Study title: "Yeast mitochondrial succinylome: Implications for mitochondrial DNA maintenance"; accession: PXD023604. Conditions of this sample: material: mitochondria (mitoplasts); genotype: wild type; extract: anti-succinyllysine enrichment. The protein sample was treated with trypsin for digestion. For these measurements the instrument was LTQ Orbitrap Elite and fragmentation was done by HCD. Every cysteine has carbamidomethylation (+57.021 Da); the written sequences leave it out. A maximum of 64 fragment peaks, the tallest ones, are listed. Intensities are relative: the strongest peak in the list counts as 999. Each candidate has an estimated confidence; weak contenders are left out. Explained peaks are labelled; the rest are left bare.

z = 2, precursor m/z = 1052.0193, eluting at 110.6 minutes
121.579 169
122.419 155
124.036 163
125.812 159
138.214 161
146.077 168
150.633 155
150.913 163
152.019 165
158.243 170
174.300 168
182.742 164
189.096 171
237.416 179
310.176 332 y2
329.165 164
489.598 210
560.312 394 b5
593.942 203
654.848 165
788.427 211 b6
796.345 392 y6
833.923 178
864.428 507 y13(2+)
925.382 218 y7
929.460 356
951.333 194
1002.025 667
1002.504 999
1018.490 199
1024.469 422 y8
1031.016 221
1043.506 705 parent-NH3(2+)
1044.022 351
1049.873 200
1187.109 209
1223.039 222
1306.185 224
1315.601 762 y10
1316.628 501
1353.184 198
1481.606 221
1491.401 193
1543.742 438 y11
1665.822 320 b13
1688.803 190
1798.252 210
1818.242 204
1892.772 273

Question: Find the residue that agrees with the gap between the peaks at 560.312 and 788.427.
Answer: It works out to 228.115, which fits lysine (K) with succinylation (residue mass 228.111).

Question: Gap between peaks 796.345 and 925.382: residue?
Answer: A residue mass of 129.043, that of glutamate (E), matches the observed gap of 129.037.

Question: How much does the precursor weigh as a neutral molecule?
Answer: The value is 2102.024 Da, the product of (m/z − 1.00728) and 2.

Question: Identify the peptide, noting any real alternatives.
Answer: VFEALK[+100.0160]YKVENEDQYK
How sure: 98%

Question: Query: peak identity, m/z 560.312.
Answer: Ion b5 is the peak at m/z 560.312: the first 5 residues (VFEAL), charge 1+.

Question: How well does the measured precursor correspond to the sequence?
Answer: The calculated m/z is 1052.0177, so the error is +1.5 ppm.

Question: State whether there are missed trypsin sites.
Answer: 1 in total, after K8.